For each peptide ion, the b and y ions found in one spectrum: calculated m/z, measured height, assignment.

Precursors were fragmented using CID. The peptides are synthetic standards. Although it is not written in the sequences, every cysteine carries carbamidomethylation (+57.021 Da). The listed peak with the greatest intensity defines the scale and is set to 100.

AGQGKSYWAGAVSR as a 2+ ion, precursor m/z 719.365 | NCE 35
257.1244 3 b3
262.1510 5 y2
314.1459 8 b4
346.6718 1 b7++
361.2194 5 y3
373.7008 1 y7++
432.2565 3 y4
442.2408 9 b5
455.2325 1 y8++
475.2299 1 b9++
489.2780 27 y5
498.7485 1 y9++
503.7407 1 b10++
529.2729 10 b6
539.2593 1 b11++
560.3151 31 y6
562.7960 5 y10++
588.7935 2 b12++
591.3067 19 y11++
632.3094 1 b13++
655.3360 9 y12++
683.8467 9 y13++
692.3362 11 b7
746.3944 37 y7
878.4155 10 b8
909.4577 41 y8
949.4526 10 b9
996.4897 100 y9
1006.4741 2 b10
1077.5112 5 b11
1124.5847 6 y10
1176.5796 6 b12
1181.6062 12 y11
1263.6117 2 b13
1309.6648 1 y12

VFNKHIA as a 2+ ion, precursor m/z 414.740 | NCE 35
203.1390 15 y2
245.1446 1 b4++
247.1441 18 b2
291.6715 4 y5++
313.6741 14 b5++
340.1979 11 y3
361.1870 9 b3
365.2057 41 y6++
370.2161 100 b6++
468.2929 6 y4
489.2820 6 b4
582.3358 71 y5
626.3409 35 b5
729.4042 13 y6
739.4250 2 b6

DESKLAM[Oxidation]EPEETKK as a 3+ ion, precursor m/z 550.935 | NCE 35
245.0768 12 b2
253.1527 1 y4++
275.2078 3 y2
287.1476 1 b5++
322.6661 1 b6++
332.1089 2 b3
366.2003 40 y6++
376.2554 4 y3
396.1838 4 b7++
430.7216 3 y7++
460.2038 2 b4
504.2393 6 y8++
505.2980 10 y4
509.2315 7 b9++
539.7579 32 y9++
573.2878 4 b5
596.2999 12 y10++
634.3406 8 y5
638.2741 1 b11++
644.3250 7 b6
660.3474 8 y11++
688.7979 5 b12++
703.8634 100 y12++
731.3934 36 y6
752.8454 17 b13++
768.3847 8 y13++
791.3604 6 b7
860.4360 7 y7
920.4030 11 b8
1007.4714 1 y8
1017.4557 1 b9
1078.5085 1 y9
1146.4983 1 b10
1191.5925 1 y10
1275.5409 1 b11
1376.5886 1 b12

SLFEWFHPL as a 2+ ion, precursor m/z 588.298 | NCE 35
201.1234 16 b2
229.1547 9 y2
257.1446 1 y4++
348.1918 24 b3
350.1843 1 y5++
366.2136 27 y3
474.2242 1 b7++
477.2344 19 b4
488.2398 100 y7++
513.2820 47 y4
522.7505 1 b8++
544.7818 2 y8++
663.3137 19 b5
699.3613 55 y5
810.3821 21 b6
828.4039 43 y6
947.4410 10 b7
975.4723 88 y7
1044.4938 1 b8
1088.5564 1 y8

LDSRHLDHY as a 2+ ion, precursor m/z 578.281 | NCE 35
182.0812 4 y1
229.1183 2 b2
274.1292 4 y4++
305.1588 1 b5++
316.1503 1 b3
319.1401 15 y2
419.2143 2 b7++
420.7092 1 y6++
434.1670 8 y3
464.2252 100 y7++
472.2514 50 b4
487.7438 76 b8++
609.3104 11 b5
684.3100 2 y5
722.3944 8 b6
837.4213 20 b7
840.4111 1 y6
927.4431 3 y7
974.4802 3 b8
1042.4701 1 y8

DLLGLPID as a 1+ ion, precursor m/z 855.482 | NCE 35
247.1288 1 y2
342.2024 2 b3
344.1816 81 y3
399.2238 20 b4
457.2657 4 y4
512.3079 100 b5
514.2871 9 y5
609.3607 6 b6
627.3712 13 y6
722.4447 37 b7
740.4553 2 y7

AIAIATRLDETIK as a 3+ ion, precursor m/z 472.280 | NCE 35
147.1128 1 y1
185.1284 7 b2
256.1656 2 b3
260.1969 1 y2
349.2214 1 b7++
361.2445 1 y3
369.2496 1 b4
405.7634 1 b8++
437.7533 1 y7++
440.2867 1 b5
463.2769 1 b9++
488.2771 2 y8++
490.2871 1 y4
523.7957 5 y9++
527.7982 1 b10++
541.3344 1 b6
578.3220 1 b11++
580.3377 6 y10++
605.3141 1 y5
615.8563 100 y11++
634.8641 1 b12++
672.3983 1 y12++
697.4355 1 b7
718.3981 1 y6
810.5196 1 b8
1054.5891 1 b10

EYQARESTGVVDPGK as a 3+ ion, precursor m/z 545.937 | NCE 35
204.1343 1 y2
258.1448 3 y5++
293.1132 4 b2
301.1870 57 y3
307.6790 8 y6++
324.6586 1 b5++
336.1898 15 y7++
386.7136 12 y8++
389.1799 1 b6++
416.2140 25 y4
421.1718 3 b3
430.2296 4 y9++
432.6960 5 b7++
483.2198 21 b8++
492.2089 2 b4
494.7509 7 y10++
511.7305 12 b9++
515.2824 100 y5
561.2647 25 b10++
572.8015 23 y11++
608.3200 35 y12++
610.7990 9 b11++
614.3508 22 y6
648.3100 3 b5
668.3124 40 b12++
671.3723 64 y7
672.3493 56 y13++
716.8388 1 b13++
745.3495 1 b14++
772.4199 12 y8
777.3526 3 b6
859.4520 2 y9
864.3846 3 b7
965.4323 1 b8
988.4946 1 y10
1022.4537 2 b9
1121.5222 1 b10

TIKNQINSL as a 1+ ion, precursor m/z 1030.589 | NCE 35
343.2340 2 b3
446.2609 2 y4
457.2769 7 b4
574.3195 7 y5
585.3355 21 b5
688.3624 14 y6
698.4196 55 b6
812.4625 38 b7
816.4574 100 y7
899.4945 37 b8
929.5414 3 y8

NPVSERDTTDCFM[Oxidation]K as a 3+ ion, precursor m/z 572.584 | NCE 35
212.1030 5 b2
221.1120 1 y3++
294.1482 9 y2
301.1273 1 y4++
311.1714 8 b3
342.1772 1 b6++
358.6407 3 y5++
398.2034 3 b4
399.6907 1 b7++
409.1646 6 y6++
441.2166 6 y3
450.2145 4 b8++
459.6884 2 y7++
500.7383 2 b9++
517.2019 1 y8++
527.2460 4 b5
558.2518 8 b10++
595.2524 7 y9++
601.2473 11 y4
638.2672 1 b11++
659.7737 14 y10++
683.3471 1 b6
703.2897 100 y11++
711.8013 1 b12++
716.2742 16 y5
752.8240 44 y12++
785.3190 3 b13++
798.3741 1 b7
801.3503 7 y13++
817.3219 9 y6
899.4218 1 b8
918.3696 2 y7
1000.4694 1 b9
1033.3965 1 y8
1115.4963 1 b10
1189.4977 1 y9
1275.5270 1 b11
1422.5955 1 b12

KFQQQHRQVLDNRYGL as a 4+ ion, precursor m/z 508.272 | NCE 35
189.1234 2 y2
266.6476 1 b4++
276.1707 1 b2
311.6690 1 y5++
318.5070 1 b7+++
330.6768 1 b5++
352.1867 4 y3
361.1932 5 b8+++
369.1825 1 y6++
394.2160 20 b9+++
399.2063 1 b6++
404.2292 1 b3
411.8948 1 y10+++
425.7245 1 y7++
431.9107 19 b10+++
457.5811 3 y11+++
470.2530 26 b11+++
477.2568 4 b7++
539.2880 1 y9++
541.2861 6 b8++
560.3010 13 b13+++
590.8203 33 b9++
614.6555 6 b14+++
617.3386 4 y10++
622.3307 25 y5
633.6626 34 b15+++
634.6625 100 y15+++
647.3624 4 b10++
660.3464 1 b5
685.8680 12 y11++
704.8759 6 b11++
737.3577 41 y6
749.8973 2 y12++
761.8973 1 b12++
797.4053 1 b6
813.9266 1 y13++
850.4418 5 y7
877.9559 1 y14++
949.5101 1 y8
951.4901 1 y15++
953.5064 1 b7
1077.5687 1 y9

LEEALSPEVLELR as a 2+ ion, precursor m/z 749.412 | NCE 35
243.1339 5 b2
288.2030 2 y2
372.1765 6 b3
417.2456 5 y3
428.2504 2 y7++
443.2137 11 b4
528.3084 8 y9++
530.3297 12 y4
556.2977 27 b5
563.8270 1 y10++
628.3483 8 y11++
629.3981 3 y5
643.3297 28 b6
692.8696 6 y12++
740.3825 33 b7
758.4407 1 y6
855.4935 89 y7
869.4251 2 b8
942.5255 100 y8
968.4935 5 b9
1055.6095 20 y9
1081.5775 4 b10
1126.6466 8 y10
1210.6201 3 b11
1255.6892 7 y11
1323.7042 2 b12

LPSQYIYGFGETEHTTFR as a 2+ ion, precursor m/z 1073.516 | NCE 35
322.1874 1 y2
423.2350 5 y3
426.2347 2 b4
524.2827 10 y4
539.2516 1 y9++
589.2980 14 b5
612.7858 1 y10++
641.2966 2 y11++
661.3416 25 y5
702.3821 12 b6
722.8282 3 y12++
779.3702 3 y13++
790.3842 9 y6
860.9019 4 y14++
862.4017 1 b15++
865.4454 11 b7
891.4319 25 y7
912.9256 1 b16++
922.4669 5 b8
924.9312 9 y15++
968.4472 34 y16++
986.4598 1 b17++
1016.9736 30 y17++
1020.4745 11 y8
1069.5353 1 b9
1077.4960 8 y9
1126.5568 2 b10
1224.5643 28 y10
1255.5994 6 b11
1281.5858 100 y11
1356.6471 2 b12
1444.6492 92 y12
1485.6897 5 b13
1557.7333 30 y13
1622.7485 8 b14
1720.7965 11 y14
1723.7963 5 b15
1824.8439 1 b16
1848.8551 2 y15
1935.8872 5 y16
1971.9124 3 b17